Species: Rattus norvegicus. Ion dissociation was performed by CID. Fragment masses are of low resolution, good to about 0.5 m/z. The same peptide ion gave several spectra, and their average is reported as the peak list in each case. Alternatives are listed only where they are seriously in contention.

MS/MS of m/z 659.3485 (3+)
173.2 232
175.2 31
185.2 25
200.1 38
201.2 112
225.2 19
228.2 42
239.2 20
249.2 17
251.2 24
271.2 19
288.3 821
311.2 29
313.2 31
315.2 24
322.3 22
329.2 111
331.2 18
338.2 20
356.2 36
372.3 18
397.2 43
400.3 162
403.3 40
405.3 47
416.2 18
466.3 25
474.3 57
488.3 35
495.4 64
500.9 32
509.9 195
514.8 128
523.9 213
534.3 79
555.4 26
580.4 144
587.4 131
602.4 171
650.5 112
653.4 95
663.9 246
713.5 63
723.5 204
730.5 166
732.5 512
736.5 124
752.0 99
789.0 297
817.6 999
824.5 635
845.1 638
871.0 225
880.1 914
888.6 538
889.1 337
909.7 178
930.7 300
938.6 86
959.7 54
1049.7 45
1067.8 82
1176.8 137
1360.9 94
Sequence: TVQALHTASHLSQQADLR, almost certain
Molecular formula: C83H138N28O28
Share of listed intensity explained: 72%
Protein match: Dolichyl-diphosphooligosaccharide--protein glycosyltransferase subunit 2 (Rpn2, P25235)
Annotation: 173.2 is a(2); 175.2 is y(1); 201.2 is b(2); 288.3 is y(2); 311.2 is b(3)-18; 329.2 is b(3); 400.3 is b(4); 403.3 is y(3); 474.3 is y(4); 495.4 is b(5)-18; 514.8 is b(10)-18(2+); 523.9 is b(10)(2+); 534.3 is y(9)(2+); 580.4 is b(11)(2+); 602.4 is y(5); 650.5 is b(6); 653.4 is parent-18(3+); 663.9 is y(12)(2+); 713.5 is y(6)-17; 723.5 is a(7) or y(13)-18(2+); 730.5 is y(6); 732.5 is y(13)(2+); 752.0 is b(14)(2+); 789.0 is y(14)(2+); 817.6 is y(7); 824.5 is y(15)(2+); 845.1 is b(16)(2+); 888.6 is y(16)(2+); 909.7 is b(9); 930.7 is y(8); 1049.7 is y(9)-18; 1067.8 is y(9)